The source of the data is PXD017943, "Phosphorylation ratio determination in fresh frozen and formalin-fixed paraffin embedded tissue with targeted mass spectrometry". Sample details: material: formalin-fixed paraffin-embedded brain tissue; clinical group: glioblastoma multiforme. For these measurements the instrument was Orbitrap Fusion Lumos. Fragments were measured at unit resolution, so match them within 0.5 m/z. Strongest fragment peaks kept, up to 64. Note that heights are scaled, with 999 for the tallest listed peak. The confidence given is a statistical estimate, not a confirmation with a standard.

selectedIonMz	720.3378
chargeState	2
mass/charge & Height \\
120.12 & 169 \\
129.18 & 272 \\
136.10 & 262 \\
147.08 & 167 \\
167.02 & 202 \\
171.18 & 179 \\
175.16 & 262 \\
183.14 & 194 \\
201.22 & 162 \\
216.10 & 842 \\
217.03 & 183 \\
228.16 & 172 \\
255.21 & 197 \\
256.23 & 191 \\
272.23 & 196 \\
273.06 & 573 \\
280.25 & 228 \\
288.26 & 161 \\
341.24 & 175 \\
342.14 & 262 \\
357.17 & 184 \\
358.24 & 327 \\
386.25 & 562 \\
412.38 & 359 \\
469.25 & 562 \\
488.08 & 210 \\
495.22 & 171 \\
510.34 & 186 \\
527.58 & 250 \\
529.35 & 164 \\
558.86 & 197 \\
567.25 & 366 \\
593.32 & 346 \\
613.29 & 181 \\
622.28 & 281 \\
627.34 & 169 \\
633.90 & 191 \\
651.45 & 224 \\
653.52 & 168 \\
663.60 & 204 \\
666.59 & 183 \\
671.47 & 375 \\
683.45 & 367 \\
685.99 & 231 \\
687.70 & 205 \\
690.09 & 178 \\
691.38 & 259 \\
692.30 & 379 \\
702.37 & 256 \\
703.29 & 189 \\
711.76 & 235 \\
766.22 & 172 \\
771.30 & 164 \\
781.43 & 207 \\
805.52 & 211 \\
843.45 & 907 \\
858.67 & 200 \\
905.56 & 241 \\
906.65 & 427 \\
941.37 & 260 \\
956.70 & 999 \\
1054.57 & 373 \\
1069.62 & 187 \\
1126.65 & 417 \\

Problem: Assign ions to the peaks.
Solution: [(175.16, "y1"), (342.14, "y2"), (510.34, "y4"), (567.25, "y5"), (781.43, "y7"), (941.37, "y8"), (1054.57, "y9"), (663.60, "y12^2"), (216.10, "b2"), (273.06, "b3"), (386.25, "b4"), (412.38, "y4-H3PO4"), (469.25, "y5-H3PO4"), (683.45, "y7-H3PO4"), (843.45, "y8-H3PO4"), (1069.62, "y10-H3PO4"), (1126.65, "y11-H3PO4"), (255.21, "b3-H2O"), (358.24, "a4"), (671.47, "precursor-H3PO4^2")]

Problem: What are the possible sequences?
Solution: NTGIIC(cam)TIGPAS(ph)R (confidence 0.99)

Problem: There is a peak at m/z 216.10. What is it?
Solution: Ion: b2. m/z: 216.10. Corresponds to the first 2 residues (NT), charge 1+.

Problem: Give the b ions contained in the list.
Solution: b2, b3 and b4.

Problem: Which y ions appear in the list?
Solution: y1, y2, y4, y5, y7, y8, y9 and y12.